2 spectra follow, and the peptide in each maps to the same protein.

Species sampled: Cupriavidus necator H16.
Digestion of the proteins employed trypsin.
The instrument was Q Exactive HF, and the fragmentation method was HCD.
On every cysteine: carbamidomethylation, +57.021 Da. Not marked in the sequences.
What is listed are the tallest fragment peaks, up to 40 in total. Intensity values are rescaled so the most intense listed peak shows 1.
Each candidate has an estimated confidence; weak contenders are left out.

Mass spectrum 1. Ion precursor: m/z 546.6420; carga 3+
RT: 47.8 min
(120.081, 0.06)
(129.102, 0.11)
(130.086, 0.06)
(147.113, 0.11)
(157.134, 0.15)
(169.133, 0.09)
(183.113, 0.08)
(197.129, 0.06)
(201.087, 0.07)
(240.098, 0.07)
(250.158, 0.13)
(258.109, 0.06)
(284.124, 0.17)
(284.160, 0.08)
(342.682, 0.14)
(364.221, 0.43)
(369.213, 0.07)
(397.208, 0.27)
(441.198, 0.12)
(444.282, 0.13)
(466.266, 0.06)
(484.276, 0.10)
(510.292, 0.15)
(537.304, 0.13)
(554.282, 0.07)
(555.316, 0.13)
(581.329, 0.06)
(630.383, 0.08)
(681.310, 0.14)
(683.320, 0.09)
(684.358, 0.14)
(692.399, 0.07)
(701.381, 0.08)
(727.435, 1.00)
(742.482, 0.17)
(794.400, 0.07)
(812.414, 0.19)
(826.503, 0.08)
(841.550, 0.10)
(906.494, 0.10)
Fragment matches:
y7: 727.44
y7++: 364.22
internal PADL: 397.21
b8: 812.41
internal PAD: 284.12
internal PADLI: 510.29
b7: 684.36
b6-H2O: 537.30
b6: 555.32
y1: 147.11
y1-H2O: 129.10
b5: 484.28
a2: 169.13
y8: 826.50
b3: 284.16
y6: 630.38
b8-H2O: 794.40
internal AE: 201.09
internal EQ-H2O: 240.10
b2: 197.13
y1-NH3: 130.09
b5-H2O: 466.27
internal EQ: 258.11
internal PADLIA: 581.33
Match: PVSLSAEQVPADLIAK
How sure: very strong, 99%

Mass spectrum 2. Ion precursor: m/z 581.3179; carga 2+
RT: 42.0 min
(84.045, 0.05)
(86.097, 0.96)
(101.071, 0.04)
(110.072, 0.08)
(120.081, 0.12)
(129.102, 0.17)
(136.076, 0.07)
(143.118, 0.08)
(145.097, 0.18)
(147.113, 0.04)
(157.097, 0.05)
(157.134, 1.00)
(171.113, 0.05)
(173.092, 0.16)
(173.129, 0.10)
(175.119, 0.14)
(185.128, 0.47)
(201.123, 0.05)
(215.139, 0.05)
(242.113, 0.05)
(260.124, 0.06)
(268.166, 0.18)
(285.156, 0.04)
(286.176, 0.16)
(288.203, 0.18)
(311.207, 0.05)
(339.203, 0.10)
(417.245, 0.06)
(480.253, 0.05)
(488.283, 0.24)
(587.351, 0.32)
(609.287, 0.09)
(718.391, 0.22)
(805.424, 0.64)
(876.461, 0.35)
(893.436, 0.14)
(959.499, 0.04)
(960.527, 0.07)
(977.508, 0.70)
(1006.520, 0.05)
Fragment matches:
a2: 157.13
L/I immonium: 86.10
y9: 977.51
y7: 805.42
b2: 185.13
y8: 876.46
y5: 587.35
y4: 488.28
y6: 718.39
y2: 288.20
internal TA-CO: 145.10
b3-H2O: 268.17
internal TA: 173.09
b3: 286.18
y1: 175.12
b4-H2O: 339.20
internal VA-CO: 143.12
y3: 417.25
internal TAS: 260.12
internal VA: 171.11
internal TAS-H2O: 242.11
y9-H2O++: 480.25
internal IT: 215.14
E-H2O immonium: 84.05
y9-H2O: 959.50
Match: AITASMVAELR
How sure: very strong, 99%

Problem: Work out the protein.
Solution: Elongation factor Ts (tsf, Q0KA17).

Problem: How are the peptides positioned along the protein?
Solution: AITASMVAELR (3-13), PVSLSAEQVPADLIAK (184-199).

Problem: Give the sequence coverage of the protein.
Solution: The covered part amounts to 27 of 292 residues (9%).